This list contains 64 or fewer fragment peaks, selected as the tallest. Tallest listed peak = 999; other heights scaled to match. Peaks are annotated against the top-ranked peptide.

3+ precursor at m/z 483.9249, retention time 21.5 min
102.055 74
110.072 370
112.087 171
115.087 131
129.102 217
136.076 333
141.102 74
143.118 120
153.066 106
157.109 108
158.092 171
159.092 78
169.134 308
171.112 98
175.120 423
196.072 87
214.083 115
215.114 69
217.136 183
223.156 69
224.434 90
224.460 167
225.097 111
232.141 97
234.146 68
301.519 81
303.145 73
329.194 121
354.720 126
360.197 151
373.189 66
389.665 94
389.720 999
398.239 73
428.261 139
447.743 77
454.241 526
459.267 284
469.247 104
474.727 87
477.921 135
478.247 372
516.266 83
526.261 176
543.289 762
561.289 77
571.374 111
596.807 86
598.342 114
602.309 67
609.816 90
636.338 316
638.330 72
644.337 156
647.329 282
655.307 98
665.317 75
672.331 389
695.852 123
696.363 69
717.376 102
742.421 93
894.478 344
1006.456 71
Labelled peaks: {"y6++": 389.720, "b5": 543.289, "y7++": 454.241, "y1": 175.120, "b6": 672.331, "prec-NH3+++": 478.247, "imm Y": 136.076, "y4": 459.267, "y11++": 647.329, "b5-NH3": 526.261, "imm R-NH3": 112.087, "y1-NH3": 158.092, "a6": 644.337, "y3": 360.197, "b4": 428.261, "prec-H2O+++": 477.921, "b3": 329.194, "int(AV-CO)": 143.118, "y5-NH3": 598.342, "y1-H2O": 157.109, "int(AV)": 171.112, "b6-NH3": 655.307, "y2": 232.141, "b10++": 609.816, "y10++": 596.807, "y9++": 561.289, "imm E": 102.055, "b11++": 638.330, "y2-NH3": 215.114}
What it could be: {"RTAVDEYRVQGR": "99%"}
Modified residues: none | Elemental formula: C60H100N22O20 | Calculated monoisotopic mass: 1448.7484 Da | Share of listed intensity explained: 60% | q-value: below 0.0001 | Neutral mass: 1448.753 Da | Order taken from the database: Y7-R8

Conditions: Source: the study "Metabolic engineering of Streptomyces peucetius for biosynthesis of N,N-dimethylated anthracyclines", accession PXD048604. Sample from Streptomyces peucetius subsp. caesius. Enzymatic digestion was performed using trypsin. The fragmentation method was HCD, and the measurements were made on Q Exactive HF.